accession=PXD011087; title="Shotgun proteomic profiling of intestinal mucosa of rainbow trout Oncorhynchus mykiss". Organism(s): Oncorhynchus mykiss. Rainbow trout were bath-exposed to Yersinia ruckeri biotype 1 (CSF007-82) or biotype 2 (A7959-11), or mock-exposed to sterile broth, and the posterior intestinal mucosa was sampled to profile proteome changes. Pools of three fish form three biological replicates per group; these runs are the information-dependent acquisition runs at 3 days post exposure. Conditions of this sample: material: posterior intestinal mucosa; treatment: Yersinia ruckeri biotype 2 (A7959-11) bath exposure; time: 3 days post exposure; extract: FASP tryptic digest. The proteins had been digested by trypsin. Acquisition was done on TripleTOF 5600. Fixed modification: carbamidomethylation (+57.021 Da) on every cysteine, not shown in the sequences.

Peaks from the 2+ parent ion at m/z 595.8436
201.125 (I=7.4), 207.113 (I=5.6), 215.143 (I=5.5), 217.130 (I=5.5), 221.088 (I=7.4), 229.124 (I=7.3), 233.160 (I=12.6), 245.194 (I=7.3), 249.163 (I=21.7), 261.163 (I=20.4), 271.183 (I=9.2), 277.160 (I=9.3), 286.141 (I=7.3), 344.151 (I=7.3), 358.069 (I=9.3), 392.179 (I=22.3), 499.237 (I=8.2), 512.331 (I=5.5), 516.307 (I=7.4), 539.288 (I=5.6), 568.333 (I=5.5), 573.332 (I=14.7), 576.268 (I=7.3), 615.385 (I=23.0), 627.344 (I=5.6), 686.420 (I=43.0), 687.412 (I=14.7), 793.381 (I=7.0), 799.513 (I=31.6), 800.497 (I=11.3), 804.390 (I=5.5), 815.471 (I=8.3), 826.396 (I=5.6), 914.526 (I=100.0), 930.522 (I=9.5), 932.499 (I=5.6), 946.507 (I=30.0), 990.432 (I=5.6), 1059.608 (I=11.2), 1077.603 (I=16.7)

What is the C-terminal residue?
R, that is, arginine.

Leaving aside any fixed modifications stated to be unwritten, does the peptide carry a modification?
No, there is none to report.

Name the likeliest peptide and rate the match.
LYDLAVDLIR
Assignment confidence: firm

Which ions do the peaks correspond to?
249.16 → a2
277.16 → b2
286.14 → internal-AVD
392.18 → b3
516.31 → y4
615.39 → y5
686.42 → y6
799.51 → y7
914.53 → y8
1077.60 → y9

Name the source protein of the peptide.
Glutamine--tRNA ligase (qars1, A0A060X623), residues 338 to 347.